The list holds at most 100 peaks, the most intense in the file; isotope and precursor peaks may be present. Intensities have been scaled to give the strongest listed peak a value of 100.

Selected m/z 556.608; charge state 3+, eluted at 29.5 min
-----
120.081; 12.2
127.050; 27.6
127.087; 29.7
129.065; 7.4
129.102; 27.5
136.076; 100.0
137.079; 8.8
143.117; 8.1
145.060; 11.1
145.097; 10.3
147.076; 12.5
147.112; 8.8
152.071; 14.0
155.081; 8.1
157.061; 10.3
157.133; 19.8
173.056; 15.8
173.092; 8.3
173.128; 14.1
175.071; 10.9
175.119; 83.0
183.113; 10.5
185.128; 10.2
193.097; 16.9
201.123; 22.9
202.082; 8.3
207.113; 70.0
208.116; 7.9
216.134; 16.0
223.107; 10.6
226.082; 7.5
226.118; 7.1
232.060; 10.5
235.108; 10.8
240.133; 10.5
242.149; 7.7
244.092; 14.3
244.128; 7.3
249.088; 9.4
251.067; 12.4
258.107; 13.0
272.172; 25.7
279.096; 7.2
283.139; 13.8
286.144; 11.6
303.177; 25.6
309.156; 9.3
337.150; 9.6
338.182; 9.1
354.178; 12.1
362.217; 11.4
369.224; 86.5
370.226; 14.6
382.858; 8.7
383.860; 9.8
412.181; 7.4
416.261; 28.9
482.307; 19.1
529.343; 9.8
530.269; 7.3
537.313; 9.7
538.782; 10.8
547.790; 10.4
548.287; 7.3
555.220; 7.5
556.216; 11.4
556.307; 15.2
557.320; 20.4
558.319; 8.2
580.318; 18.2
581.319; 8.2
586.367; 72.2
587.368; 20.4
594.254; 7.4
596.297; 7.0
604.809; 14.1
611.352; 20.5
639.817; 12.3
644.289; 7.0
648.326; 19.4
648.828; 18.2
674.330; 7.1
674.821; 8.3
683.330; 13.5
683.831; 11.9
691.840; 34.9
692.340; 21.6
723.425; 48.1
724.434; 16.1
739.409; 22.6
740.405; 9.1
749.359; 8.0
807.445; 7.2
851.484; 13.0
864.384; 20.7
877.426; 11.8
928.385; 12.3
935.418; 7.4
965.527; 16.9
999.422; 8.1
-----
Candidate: GDLSSNENQHGIIQR 0.99
Elemental formula: C67H110N24O26
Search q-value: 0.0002
Species: Salpingoeca rosetta
Explained peaks: 145.060 [a2] | 173.056 [b2] | 175.119 [y1] | 303.177 [y2] | 362.217 [y6++] | 416.261 [y3] | 529.343 [y4] | 538.782 [y9-H2O++] | 547.790 [y9++] | 548.287 [y9++ 13C] | 586.367 [y5] | 587.368 [y5 13C] | 596.297 [y10-NH3++] | 604.809 [y10++] | 639.817 [y11-NH3++] | 648.326 [y11++] | 648.828 [y11++ 13C] | 691.840 [y12++] | 692.340 [y12++ 13C] | 723.425 [y6] | 724.434 [y6 13C] | 851.484 [y7] | 965.527 [y8]

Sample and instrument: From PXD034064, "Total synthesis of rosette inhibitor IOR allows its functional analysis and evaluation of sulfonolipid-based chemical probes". Digestion enzyme: trypsin.